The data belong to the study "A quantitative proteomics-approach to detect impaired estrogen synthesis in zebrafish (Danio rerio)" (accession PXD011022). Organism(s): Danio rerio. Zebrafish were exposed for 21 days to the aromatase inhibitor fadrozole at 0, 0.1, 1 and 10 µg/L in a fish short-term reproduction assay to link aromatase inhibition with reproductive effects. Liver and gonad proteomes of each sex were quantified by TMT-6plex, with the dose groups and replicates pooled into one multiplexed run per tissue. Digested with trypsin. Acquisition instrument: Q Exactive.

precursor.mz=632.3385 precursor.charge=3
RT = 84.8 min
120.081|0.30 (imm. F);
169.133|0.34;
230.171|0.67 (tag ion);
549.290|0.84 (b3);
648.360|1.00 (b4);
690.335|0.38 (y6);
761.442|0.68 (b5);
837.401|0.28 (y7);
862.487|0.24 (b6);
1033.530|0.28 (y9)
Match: [TMT6plex]-MTSVLTPVFGIQGC[Carbamidomethyl]R
Confidence: fairly high, 90%
Alternative assignments: none close
Modified residues: a TMT 6/10/11-plex tag on the N-terminus and carbamidomethylation on C14 | Calculated mass: 1894.0008 Da | Cleavages seen: 6 of 14 | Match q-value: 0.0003 | Measured neutral mass: 1893.994 Da | Peptide ends: one end was not made by the enzyme